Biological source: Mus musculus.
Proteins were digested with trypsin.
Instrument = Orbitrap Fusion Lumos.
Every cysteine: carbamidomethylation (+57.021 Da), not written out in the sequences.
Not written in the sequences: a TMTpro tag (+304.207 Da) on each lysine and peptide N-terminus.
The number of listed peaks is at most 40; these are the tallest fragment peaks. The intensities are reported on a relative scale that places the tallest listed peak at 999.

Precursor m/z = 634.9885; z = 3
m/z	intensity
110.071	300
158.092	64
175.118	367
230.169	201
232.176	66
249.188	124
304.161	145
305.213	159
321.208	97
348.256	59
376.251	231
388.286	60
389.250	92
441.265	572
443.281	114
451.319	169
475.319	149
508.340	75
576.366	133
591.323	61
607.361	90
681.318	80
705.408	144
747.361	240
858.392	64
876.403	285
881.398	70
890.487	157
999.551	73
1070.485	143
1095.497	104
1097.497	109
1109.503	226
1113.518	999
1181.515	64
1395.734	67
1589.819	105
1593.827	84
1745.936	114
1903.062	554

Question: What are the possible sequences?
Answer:
1. AVTEQGHELSNEER (near certain, 99%)

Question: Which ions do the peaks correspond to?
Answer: 175.118 (y1), 110.071 (imm H), 876.403 (y7), 747.361 (y6), 376.251 (b1), 305.213 (tag ion), 890.487 (b6), 475.319 (b2), 304.161 (y2), 705.408 (b4), 1070.485 (y9), 576.366 (b3), 858.392 (y7-H2O), 1181.515 (y10-NH3), 158.092 (y1-NH3), 348.256 (a1)

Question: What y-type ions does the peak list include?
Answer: y1, y2, y6, y7 and y9.